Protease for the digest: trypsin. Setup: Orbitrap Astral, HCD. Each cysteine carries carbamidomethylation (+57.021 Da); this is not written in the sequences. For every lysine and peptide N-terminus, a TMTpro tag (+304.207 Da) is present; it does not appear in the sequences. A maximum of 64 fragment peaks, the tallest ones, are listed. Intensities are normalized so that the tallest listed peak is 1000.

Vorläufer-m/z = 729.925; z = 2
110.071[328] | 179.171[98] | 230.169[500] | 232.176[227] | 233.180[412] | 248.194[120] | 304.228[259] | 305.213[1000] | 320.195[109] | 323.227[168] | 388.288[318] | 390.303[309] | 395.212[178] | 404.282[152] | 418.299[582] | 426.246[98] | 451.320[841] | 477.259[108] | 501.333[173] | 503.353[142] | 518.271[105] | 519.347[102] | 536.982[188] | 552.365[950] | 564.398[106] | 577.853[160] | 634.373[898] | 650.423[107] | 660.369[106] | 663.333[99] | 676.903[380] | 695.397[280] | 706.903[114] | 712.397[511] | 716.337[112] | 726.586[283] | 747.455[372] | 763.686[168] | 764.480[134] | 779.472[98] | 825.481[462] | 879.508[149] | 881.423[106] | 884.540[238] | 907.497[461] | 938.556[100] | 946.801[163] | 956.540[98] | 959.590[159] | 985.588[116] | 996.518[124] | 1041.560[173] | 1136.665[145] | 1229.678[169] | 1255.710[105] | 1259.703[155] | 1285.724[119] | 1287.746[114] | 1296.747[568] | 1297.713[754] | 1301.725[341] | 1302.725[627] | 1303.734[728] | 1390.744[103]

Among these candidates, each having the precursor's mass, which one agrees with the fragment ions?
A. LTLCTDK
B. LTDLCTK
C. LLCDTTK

B, which is LTDLCTK.

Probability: 0.99
Annotation: 305.213 whole tag | 552.365 y2 | 634.373 b3 | 451.320 y1 | 418.299 b1 | 712.397 y3 | 825.481 y4 | 907.497 b5 | 747.455 b4 | 390.303 a1 | 1041.560 y6 | 501.333 b2-H2O | 519.347 b2